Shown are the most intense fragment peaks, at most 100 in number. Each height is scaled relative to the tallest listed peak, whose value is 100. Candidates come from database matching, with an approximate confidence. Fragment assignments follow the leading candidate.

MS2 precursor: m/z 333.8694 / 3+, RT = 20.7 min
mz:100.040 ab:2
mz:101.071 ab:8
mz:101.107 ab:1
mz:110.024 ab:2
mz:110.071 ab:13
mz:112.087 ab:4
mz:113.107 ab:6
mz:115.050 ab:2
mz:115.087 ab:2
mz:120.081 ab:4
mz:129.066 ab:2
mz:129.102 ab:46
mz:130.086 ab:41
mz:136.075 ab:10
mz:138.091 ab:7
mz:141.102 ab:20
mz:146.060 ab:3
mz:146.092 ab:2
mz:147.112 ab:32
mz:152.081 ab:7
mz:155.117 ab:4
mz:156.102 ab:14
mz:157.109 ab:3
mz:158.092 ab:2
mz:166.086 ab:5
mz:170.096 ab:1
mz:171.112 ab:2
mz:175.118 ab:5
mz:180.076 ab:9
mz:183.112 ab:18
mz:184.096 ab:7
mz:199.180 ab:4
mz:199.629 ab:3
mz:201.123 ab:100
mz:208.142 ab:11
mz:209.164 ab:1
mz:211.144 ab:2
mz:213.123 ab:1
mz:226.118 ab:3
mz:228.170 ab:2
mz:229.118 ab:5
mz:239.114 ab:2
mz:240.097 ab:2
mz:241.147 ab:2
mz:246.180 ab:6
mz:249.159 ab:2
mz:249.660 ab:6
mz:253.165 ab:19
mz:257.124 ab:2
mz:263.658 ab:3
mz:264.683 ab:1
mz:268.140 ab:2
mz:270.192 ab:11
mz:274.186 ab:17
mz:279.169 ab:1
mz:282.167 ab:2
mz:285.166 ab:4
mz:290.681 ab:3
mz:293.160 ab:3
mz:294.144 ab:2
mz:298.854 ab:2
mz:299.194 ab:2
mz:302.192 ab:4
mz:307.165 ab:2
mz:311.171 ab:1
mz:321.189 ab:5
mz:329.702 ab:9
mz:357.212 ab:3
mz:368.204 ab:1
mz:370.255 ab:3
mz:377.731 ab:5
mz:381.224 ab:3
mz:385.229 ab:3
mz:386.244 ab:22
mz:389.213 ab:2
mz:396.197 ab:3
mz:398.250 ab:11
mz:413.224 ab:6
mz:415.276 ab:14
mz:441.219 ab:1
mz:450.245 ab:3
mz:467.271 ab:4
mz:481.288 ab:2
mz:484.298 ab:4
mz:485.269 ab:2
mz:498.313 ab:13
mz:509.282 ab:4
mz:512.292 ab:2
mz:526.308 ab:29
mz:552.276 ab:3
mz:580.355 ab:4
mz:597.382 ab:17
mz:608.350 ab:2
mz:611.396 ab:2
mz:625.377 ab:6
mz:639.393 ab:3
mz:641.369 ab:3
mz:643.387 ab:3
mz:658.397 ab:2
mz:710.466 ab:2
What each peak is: 147.112 y1 +K; 246.180 y2 +V; 658.397 y5 +RQQ; 329.702 y5++; 386.244 y6++ +L; 229.118 b2 +DL; 129.102 y1-H2O; 130.086 y1-NH3; 228.170 y2-H2O; 357.212 y3-NH3; 485.269 y4-NH3; 641.369 y5-NH3; 321.189 y5-NH3++; 377.731 y6-NH3++; 608.350 b5-H2O; 201.123 a2; 398.250 LRQ internal; 413.224 RQQ internal; 512.292 RQQV internal; 526.308 LRQQ internal; 101.071 imm(Q); 101.107 imm(K); 112.087 imm(R-NH3)
Interpretation: DLLRQQVK
ID confidence: high
Modified residues: none | Formula: C43H78N14O13 | Monoisotopic mass: 998.5873 Da | Mass error: -0.9 ppm | Share of listed intensity explained: 48% | Backbone bonds with an ion: 4 of 7 | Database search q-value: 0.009 | Source protein: Thrombospondin-4 (THBS4, F7E0P3) | Residues: 239-246 | Protein's organism: Equus caballus | Observed mass: 998.586 Da

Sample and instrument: Sample organism: Equus caballus. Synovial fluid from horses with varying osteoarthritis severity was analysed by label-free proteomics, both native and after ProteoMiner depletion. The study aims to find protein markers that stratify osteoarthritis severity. Sample details: material: synovial fluid; extract: ProteoMiner depleted. Proteins were cut into peptides with trypsin. Data acquired on Q Exactive.